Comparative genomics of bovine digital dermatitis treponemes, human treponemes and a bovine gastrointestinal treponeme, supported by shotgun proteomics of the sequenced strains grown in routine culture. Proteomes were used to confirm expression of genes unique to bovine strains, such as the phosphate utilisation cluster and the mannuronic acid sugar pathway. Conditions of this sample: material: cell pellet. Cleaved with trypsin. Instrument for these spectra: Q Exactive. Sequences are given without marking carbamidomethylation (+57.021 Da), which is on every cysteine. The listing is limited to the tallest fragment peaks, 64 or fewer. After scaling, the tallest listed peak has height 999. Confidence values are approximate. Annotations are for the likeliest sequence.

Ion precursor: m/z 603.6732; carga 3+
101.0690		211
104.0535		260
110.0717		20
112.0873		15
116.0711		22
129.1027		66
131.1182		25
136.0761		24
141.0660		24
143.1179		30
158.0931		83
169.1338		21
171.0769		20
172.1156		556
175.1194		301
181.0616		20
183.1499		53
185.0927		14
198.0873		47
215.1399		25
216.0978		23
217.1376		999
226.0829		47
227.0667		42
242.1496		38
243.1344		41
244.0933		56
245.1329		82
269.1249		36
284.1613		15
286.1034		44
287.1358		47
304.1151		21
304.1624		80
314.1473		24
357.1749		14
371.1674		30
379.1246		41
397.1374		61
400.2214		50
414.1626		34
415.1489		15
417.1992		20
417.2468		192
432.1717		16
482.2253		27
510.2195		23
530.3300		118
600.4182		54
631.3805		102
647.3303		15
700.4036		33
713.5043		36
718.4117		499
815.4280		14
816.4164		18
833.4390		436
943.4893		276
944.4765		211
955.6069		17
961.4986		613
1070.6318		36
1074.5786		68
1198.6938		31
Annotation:
y5 600.4182
y6 713.5043
y8 955.6069
y9 1070.6318
y10 1198.6938
b3 314.1473
y1-H2O 129.1027
a2 158.0931
R-NH3 immonium 112.0873
Peptide: NAQSPIQDNQIALIRK, 0.90
Molecular formula: C77H133N25O25 | Error: +4.0 ppm | Matched intensity: 6% | Bonds covered: 6 of 15 | From protein: Membrane protein insertase YidC (yidC, A0A0B7GU02)
Probably co-isolated: MIQDSTILER/2 at m/z 603.32, with y1 175.1194, b2 245.1329, y2 304.1624, y3 417.2468, y4 530.3300, y5 631.3805, y6 718.4117, y7 833.4390, y8 961.4986, y9 1074.5786